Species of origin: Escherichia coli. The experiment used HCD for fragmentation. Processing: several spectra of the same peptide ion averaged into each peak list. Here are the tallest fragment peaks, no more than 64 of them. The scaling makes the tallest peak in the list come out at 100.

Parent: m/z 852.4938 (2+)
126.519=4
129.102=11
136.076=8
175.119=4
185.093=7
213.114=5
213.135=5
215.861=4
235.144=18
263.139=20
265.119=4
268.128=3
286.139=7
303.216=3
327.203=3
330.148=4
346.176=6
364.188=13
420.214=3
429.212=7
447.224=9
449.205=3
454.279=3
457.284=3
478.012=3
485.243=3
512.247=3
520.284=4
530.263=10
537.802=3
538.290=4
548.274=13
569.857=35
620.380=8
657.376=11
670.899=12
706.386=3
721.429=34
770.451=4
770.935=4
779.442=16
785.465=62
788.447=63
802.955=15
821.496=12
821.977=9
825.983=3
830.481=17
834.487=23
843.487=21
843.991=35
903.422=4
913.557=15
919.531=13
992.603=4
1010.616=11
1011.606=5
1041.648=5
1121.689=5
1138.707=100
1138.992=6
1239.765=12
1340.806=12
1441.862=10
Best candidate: VYTTTPKKPNSALRK
Chance of being right: 99%
PTMs: none
Molecular formula: C76H130N22O22
Intensity explained: 67%
Backbone bonds with an ion: 10 of 14
Species: Escherichia coli
Stretches of unproven order: P9-L13
Fragment assignments: y1-H2O = 129.102, imm Y = 136.076, a2 = 235.144, b2 = 263.139, int YT = 265.119, y2 = 303.216, int TPK = 327.203, b3-H2O = 346.176, b3 = 364.188, b4-H2O = 447.224, y8++ = 457.284, b5-H2O = 548.274, y10++ = 569.857, y11++ = 620.380, y12++ = 670.899, y13++ = 721.429, b14-NH3++ = 770.935, b14++ = 779.442, y7 = 785.465, y14++ = 802.955, parent-H2O++ = 843.487, parent-NH3++ = 843.991, y8 = 913.557, b8 = 919.531, y9 = 1041.648, y10-NH3 = 1121.689, y10 = 1138.707, y11 = 1239.765, y12 = 1340.806, y13 = 1441.862